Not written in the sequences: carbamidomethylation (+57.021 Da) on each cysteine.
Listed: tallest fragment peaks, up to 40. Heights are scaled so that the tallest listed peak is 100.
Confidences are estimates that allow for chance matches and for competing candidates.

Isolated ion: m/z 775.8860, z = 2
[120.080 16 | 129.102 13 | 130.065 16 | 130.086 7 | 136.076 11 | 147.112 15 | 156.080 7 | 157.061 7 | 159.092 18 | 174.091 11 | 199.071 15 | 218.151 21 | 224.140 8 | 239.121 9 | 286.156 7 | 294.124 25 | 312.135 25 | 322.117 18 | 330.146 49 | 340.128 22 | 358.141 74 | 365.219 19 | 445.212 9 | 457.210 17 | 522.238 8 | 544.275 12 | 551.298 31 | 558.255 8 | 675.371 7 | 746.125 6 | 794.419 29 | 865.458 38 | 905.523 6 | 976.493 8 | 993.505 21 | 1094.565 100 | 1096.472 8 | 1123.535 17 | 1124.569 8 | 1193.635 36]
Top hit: [Acetyl]-EWVTQASGVWFAK
Confidence: 0.99
Modified residues: acetylation on the N-terminus | Theoretical neutral mass: 1549.7565 Da | Share of listed intensity explained: 67% | Organism: Homo sapiens | Observed mass: 1549.757 Da | Order not fixed by the main ion series: E1-W2, S7-V9
Ion assignments: 147.11 y1, 218.15 y2, 365.22 y3, 551.30 y4, 794.42 y7, 865.46 y8, 1094.57 y10, 1193.64 y11, 358.14 b2, 457.21 b3, 558.26 b4, 129.10 y1-H2O, 130.09 y1-NH3, 976.49 y9-NH3, 340.13 b2-H2O, 330.15 a2, 286.16 internal-WV, 120.08 F immonium, 159.09 W immonium

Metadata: This sample is of Homo sapiens origin. The enzyme used for digestion was trypsin. Fragmentation method: HCD.